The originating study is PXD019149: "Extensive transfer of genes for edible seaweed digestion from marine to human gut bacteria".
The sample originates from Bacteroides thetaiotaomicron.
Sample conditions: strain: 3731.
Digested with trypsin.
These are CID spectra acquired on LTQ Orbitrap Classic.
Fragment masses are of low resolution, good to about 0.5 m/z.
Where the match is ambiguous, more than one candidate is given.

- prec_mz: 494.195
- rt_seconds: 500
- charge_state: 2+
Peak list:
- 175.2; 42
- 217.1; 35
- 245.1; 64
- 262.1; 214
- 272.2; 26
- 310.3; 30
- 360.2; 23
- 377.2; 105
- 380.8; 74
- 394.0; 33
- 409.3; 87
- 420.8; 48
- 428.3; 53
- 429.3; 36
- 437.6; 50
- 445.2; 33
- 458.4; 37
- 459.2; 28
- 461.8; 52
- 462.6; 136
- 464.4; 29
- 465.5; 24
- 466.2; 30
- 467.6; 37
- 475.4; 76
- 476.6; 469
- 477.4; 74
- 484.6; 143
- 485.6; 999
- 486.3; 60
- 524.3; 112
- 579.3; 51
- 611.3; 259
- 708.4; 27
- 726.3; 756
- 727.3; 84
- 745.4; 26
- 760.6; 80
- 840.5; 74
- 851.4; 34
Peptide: FNDSDM(+15.99)SR, 99%
Molecular formula: C38H58N12O17S
Calculated mass: 986.3764 Da
Matched intensity: 63%
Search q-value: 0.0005
Order taken from the database: M6-S7
Matched peaks:
- 175.2: y1
- 409.3: y3
- 524.3: y4
- 611.3: y5
- 726.3: y6
- 840.5: y7
- 420.8: y7^2
- 377.2: b3
- 579.3: b5
- 245.1: b2-NH3
- 360.2: b3-NH3
- 262.1: b2 or y2
- 485.6: prec-H2O^2
- 727.3: y6 13C